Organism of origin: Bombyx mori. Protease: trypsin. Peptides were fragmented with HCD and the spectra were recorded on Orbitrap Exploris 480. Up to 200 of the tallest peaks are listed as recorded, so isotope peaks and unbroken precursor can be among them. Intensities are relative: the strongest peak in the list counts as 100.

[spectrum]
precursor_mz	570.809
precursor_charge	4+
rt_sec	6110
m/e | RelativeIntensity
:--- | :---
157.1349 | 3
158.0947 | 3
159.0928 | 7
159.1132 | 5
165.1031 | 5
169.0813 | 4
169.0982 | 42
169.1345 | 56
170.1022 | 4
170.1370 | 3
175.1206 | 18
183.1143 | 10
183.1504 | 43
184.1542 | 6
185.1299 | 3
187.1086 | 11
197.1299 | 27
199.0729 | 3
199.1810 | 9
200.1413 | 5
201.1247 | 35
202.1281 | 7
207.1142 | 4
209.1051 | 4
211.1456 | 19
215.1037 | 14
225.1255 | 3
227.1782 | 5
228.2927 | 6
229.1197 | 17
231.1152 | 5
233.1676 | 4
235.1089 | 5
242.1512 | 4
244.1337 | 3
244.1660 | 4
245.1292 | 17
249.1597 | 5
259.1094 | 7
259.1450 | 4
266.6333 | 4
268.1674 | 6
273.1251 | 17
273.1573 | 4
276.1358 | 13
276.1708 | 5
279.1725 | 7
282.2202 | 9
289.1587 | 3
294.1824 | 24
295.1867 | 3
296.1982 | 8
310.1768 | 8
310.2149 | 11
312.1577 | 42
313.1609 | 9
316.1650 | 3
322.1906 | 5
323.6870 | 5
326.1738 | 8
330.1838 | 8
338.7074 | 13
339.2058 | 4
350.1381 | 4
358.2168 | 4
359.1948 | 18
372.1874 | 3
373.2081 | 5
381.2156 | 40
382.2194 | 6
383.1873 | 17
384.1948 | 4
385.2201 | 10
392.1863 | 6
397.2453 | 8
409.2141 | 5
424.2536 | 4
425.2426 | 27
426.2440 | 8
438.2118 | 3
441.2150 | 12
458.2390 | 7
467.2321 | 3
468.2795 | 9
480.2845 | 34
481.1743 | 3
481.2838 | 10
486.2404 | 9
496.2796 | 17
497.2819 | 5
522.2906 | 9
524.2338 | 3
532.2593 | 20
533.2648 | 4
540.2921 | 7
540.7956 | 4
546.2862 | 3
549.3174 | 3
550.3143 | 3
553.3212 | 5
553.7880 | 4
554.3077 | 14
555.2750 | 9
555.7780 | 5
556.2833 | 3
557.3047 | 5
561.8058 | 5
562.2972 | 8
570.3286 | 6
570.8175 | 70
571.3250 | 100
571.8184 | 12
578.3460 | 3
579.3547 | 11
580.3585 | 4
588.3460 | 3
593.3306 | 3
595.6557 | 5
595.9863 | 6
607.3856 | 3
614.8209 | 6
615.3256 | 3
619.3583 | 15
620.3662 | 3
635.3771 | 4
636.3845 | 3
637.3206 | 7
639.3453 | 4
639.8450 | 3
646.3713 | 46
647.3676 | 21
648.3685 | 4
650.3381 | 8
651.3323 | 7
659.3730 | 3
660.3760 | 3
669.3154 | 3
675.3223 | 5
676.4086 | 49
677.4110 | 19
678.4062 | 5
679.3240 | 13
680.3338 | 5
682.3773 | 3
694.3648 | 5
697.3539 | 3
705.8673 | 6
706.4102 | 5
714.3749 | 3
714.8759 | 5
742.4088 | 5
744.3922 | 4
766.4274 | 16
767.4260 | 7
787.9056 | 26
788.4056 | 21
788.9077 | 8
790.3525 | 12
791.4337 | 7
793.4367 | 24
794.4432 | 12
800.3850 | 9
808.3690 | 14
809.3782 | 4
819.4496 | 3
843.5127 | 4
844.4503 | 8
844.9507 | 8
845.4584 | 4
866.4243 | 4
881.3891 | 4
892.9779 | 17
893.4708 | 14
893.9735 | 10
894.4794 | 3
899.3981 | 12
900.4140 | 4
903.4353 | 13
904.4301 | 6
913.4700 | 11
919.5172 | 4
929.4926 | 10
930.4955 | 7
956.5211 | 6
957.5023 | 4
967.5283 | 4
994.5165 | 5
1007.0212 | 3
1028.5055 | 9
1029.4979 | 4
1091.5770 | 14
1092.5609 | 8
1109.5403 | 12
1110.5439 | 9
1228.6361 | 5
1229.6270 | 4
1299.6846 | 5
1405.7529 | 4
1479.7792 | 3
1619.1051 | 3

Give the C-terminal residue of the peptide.
Lysine (K)

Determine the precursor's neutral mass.
It is 2279.207 Da, since (m/z − 1.00728) × 4 gives that value.

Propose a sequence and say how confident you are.
APVDLPIFQAHGDKDPVVSFK
Confidence: confident
Not ruled out: none found

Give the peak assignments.
* 294.1824 = y2
* 381.2156 = y3
* 480.2845 = y4
* 579.3547 = y5
* 676.4086 = y6
* 338.7074 = y6^2+
* 791.4337 = y7
* 919.5172 = y8
* 1091.5770 = y10
* 546.2862 = y10^2+
* 1228.6361 = y11
* 614.8209 = y11^2+
* 1299.6846 = y12
* 650.3381 = y12^2+
* 714.3749 = y13^2+
* 787.9056 = y14^2+
* 844.4503 = y15^2+
* 892.9779 = y16^2+
* 595.6557 = y16^3+
* 1007.0212 = y18^2+
* 169.0982 = b2
* 268.1674 = b3
* 496.2796 = b5
* 593.3306 = b6
* 706.4102 = b7
* 276.1708 = y2-18
* 659.3730 = y6-17
* 705.8673 = y13-17^2+
* 296.1982 = int. PVV
* 312.1577 = int. PVD
* 326.1738 = int. DLP
* 358.2168 = int. PIF
* 425.2426 = int. PVDL
* 438.2118 = int. HGDK
* 635.3771 = int. PVDLPI
* 170.1022 = b2 isotope
* 295.1867 = y2 isotope
* 313.1609 = int. PVD isotope
* 339.2058 = y6^2+ isotope
* 382.2194 = y3 isotope
* 426.2440 = int. PVDL isotope
* 481.2838 = y4 isotope
* 497.2819 = b5 isotope
* 580.3585 = y5 isotope
* 595.9863 = y16^3+ isotope
* 615.3256 = y11^2+ isotope
* 636.3845 = int. PVDLPI isotope
* 677.4110 = y6 isotope
* 788.4056 = y14^2+ isotope
* 788.9077 = y14^2+ 2nd isotope
* 844.9507 = y15^2+ isotope
* 845.4584 = y15^2+ 2nd isotope

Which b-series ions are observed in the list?
b2, b3, b5, b6 and b7.

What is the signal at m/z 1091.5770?
m/z 1091.5770 represents y10, namely the last 10 residues (GDKDPVVSFK), charge 1+.